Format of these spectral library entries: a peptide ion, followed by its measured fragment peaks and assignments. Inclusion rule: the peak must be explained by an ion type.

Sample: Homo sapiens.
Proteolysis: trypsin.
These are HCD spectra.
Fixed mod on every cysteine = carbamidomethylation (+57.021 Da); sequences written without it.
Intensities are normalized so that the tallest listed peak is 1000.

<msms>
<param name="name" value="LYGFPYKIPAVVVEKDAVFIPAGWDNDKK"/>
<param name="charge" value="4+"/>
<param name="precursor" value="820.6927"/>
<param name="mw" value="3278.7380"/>
<mz>120.081 129.103 136.076 141.102 147.113 169.097 226.118 249.160 275.208 277.155 334.176 389.217 433.206 453.249 481.247 502.302 504.276 506.743 515.752 619.304 805.382 862.403 910.507 911.006 933.441 946.023 982.546 995.562 996.058 1012.493 1030.496 1069.088 1069.593 1125.633 1149.613 1150.115 1249.693 1348.765 1447.844 1576.865</mz>
<intensity>453 121 82 94 51 114 62 132 109 85 151 60 39 121 50 55 65 38 784 62 60 267 38 50 178 100 173 130 189 38 1000 132 216 72 45 77 87 98 85 80</intensity>
<ann>"imm(F)" "y1-H2O" "imm(Y)" "internal PA-CO" "y1" "internal PA" "internal PAG" "a2" "y2" "b2" "b3" "internal PYK" "internal DAVF" "a4" "b4" "internal PYKI" "y4" "y9-H2O++" "y9++" "y5" "y6" "y7" "b16++" "b16++ 13C" "y8" "b17++" "b8" "b18++" "b18++ 13C" "y9-H2O" "y9" "b19++" "b19++ 13C" "b20++" "y21++" "y21++ 13C" "b11" "b12" "b13" "b14"</ann>
</msms>
Confidence in the match: 99%

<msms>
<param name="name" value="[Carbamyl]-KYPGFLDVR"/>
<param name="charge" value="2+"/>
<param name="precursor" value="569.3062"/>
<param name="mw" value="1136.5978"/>
<mz>120.081 127.087 136.076 155.082 158.093 172.108 175.119 233.129 257.162 261.124 274.187 302.150 307.175 317.162 318.144 328.187 335.172 372.193 389.217 402.224 415.238 502.299 530.262 560.791 649.366 706.389 786.417 803.441 847.401 966.506</mz>
<intensity>151 95 221 319 29 86 200 15 52 28 963 62 70 104 141 49 91 15 30 153 15 47 135 48 62 322 36 1000 36 137</intensity>
<ann>"imm(F)" "internal PG-CO" "imm(Y)" "internal PG" "y1-NH3" "b1" "y1" "internal YP-CO" "y2-NH3" "internal YP" "y2" "internal PGF" "a2" "b2-H2O" "b2-NH3" "internal LDV" "b2" "y3-NH3" "y3" "y7++" "internal PGFL" "y4" "internal PGFLD" "p-NH3++" "y5" "y6" "y7-NH3" "y7" "b7-NH3" "y8"</ann>
</msms>
Confidence in the match: 99%

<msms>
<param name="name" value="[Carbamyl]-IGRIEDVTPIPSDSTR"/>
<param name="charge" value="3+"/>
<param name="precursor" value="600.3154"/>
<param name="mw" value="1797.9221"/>
<mz>129.103 157.098 171.114 173.129 175.120 183.114 183.150 199.108 201.124 211.145 294.180 312.193 363.199 478.227 565.257 612.346 644.298 645.288 662.312 710.349 727.373 753.388 775.399 826.445 872.452 899.494 909.479 927.492 1109.632 1137.623</mz>
<intensity>105 59 14 23 56 24 390 18 77 127 15 15 300 229 135 53 54 20 1000 23 354 26 23 215 277 50 273 276 48 60</intensity>
<ann>"a1" "b1" "internal TP-CO" "internal VT-CO" "y1" "internal VT-H2O" "internal PI-CO" "internal TP" "internal VT" "internal PI" "internal TPI-H2O" "internal TPI" "y3" "y4" "y5" "b5" "y6-H2O" "y6-NH3" "y6" "b6-NH3" "b6" "b14-H2O++" "y7" "b7" "y8" "a8" "b8-H2O" "b8" "a10" "b10"</ann>
</msms>
Confidence in the match: 99%

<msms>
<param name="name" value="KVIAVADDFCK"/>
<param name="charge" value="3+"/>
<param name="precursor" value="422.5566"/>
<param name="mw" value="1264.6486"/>
<mz>120.081 129.103 130.087 133.043 147.113 200.176 284.199 289.133 302.098 307.144 341.256 384.297 412.292 454.210 483.367 511.362 569.238 684.267 755.305</mz>
<intensity>908 665 459 166 1000 95 69 70 125 466 87 106 428 217 98 259 199 222 152</intensity>
<ann>"imm(F)" "y1-H2O" "y1-NH3" "imm(C(cam))" "y1" "a2" "internal VIA" "y2-H2O" "internal ADD" "y2" "b3" "a4" "b4" "y3" "a5" "b5" "y4" "y5" "y6"</ann>
</msms>
Confidence in the match: 99%

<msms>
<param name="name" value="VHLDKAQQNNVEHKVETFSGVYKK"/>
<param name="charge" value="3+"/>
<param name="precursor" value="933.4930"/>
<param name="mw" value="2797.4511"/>
<mz>110.072 129.102 136.076 147.113 209.140 237.135 275.208 292.166 350.219 366.178 438.272 465.247 593.344 711.889 712.394 792.435 821.426 900.464 927.498 927.816 929.505 1058.540 1059.549 1103.574 1104.073 1131.569 1157.621 1167.615 1181.100 1225.137 1262.627 1281.679 1285.717 1376.682 1422.769</mz>
<intensity>210 512 57 143 151 1000 166 190 467 53 185 189 54 166 181 54 235 178 179 482 147 171 195 227 408 56 288 172 56 286 186 455 57 172 51</intensity>
<ann>"imm(H)" "y1-H2O" "imm(Y)" "y1" "a2" "b2" "y2" "internal YK" "b3" "internal HLD" "y3" "b4" "b5" "y12++" "y12++ 13C" "b7" "b14++" "y23+++" "p-H2O+++" "p-NH3+++" "y8" "y9" "b18++" "y19++" "y19++ 13C" "b20++" "y10" "y20++" "b21++" "y21++" "b22++" "y22++" "y11" "b12" "y12"</ann>
</msms>
Confidence in the match: 99%